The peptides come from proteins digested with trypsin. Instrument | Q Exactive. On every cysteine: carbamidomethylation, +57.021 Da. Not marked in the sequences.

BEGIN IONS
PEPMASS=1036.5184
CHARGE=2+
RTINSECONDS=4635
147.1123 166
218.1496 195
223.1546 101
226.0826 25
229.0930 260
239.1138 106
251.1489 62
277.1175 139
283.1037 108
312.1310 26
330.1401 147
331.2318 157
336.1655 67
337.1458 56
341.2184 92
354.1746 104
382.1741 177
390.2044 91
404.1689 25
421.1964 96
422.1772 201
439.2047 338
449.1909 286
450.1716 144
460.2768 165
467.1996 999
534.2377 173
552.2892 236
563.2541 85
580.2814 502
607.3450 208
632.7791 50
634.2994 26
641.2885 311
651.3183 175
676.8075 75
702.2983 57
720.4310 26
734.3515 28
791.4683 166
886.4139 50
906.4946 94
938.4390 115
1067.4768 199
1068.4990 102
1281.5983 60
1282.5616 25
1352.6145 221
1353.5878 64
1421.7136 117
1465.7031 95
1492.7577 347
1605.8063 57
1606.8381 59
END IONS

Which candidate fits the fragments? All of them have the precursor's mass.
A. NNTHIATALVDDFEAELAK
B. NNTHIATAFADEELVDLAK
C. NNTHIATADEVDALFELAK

Candidate C. For the b and y ions, the match counts are 12 for A, 11 for B and 22 for C.

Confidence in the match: 99%
Assignments:
147.11 y1
218.15 y2
223.15 int(HI-CO)
229.09 b2
239.11 int(TH)
251.15 int(HI)
277.12 int(FE)
312.13 b3-H2O
330.14 b3
331.23 y3
390.20 int(LFE)
439.20 a4
449.19 b4-H2O
450.17 b4-NH3
460.28 y4
467.20 b4
534.24 b10^2+
552.29 a5
563.25 b5-NH3
580.28 b5
607.35 y5
632.78 b12-NH3^2+
634.30 b6-NH3
641.29 b12^2+
651.32 b6
676.81 b13^2+
720.43 y6
734.35 b7-H2O
791.47 y7
906.49 y8
938.44 b9
1067.48 b10
1352.61 b13
1421.71 y13
1465.70 b14
1492.76 y14